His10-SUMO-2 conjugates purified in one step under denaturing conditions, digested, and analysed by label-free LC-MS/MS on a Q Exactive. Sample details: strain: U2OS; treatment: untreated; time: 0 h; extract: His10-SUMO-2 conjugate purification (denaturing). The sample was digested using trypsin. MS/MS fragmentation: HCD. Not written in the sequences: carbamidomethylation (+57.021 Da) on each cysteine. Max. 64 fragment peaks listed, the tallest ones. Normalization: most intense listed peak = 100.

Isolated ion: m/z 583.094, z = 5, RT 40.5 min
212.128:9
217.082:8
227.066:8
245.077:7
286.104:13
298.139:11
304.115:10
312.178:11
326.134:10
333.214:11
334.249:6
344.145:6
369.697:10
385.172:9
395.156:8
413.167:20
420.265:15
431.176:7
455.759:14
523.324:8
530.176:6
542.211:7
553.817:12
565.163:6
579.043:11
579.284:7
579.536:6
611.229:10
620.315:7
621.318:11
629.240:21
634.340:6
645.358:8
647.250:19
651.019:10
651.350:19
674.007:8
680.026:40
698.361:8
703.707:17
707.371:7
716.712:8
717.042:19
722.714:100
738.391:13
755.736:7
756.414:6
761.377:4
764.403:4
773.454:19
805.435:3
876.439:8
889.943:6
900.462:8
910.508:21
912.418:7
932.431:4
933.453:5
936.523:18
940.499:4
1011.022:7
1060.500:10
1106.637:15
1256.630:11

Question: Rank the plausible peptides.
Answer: EDVSESVGASGQRPVFCPVHKQEQLK
Probability correct: 0.99
Not ruled out: n/a

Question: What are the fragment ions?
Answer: 722.71 -> y_19 3+, 680.03 -> y_17 3+, 910.51 -> y_7, 629.24 -> b_6-H2O, 413.17 -> b_4-H2O, 651.35 -> y_16 3+ isotope, 647.25 -> b_6, 773.45 -> y_6, 703.71 -> y_18 3+, 1106.64 -> y_9, 455.76 -> y_7 2+, 286.10 -> int. SES-H2O, 553.82 -> y_9 2+, 651.02 -> y_16 3+, 326.13 -> b_3-H2O, 304.12 -> int. SES, 227.07 -> b_2-H2O, 645.36 -> y_5, 217.08 -> a_2, 698.36 -> y_11-H2O 2+, 542.21 -> b_5-H2O, 245.08 -> b_2, 755.74 -> y_20 3+, 431.18 -> b_4, 707.37 -> y_11 2+, 1011.02 -> y_17-NH3 2+, 344.15 -> b_3, 805.44 -> y_13 2+

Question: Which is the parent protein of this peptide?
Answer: E3 ubiquitin-protein ligase TRIM33 (TRIM33, Q9UPN9), residues 260 to 285.

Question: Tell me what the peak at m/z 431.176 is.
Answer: You are looking at b_4 at m/z 431.176, which corresponds to the first 4 residues (EDVS), charge 1+.

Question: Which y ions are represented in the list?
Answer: y5, y6, y7, y9, y11, y13, y16, y17, y18, y19 and y20.

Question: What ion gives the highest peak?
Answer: The peak at m/z 722.714 is y_19 3+: the last 19 residues (GASGQRPVFCPVHKQEQLK), charge 3+.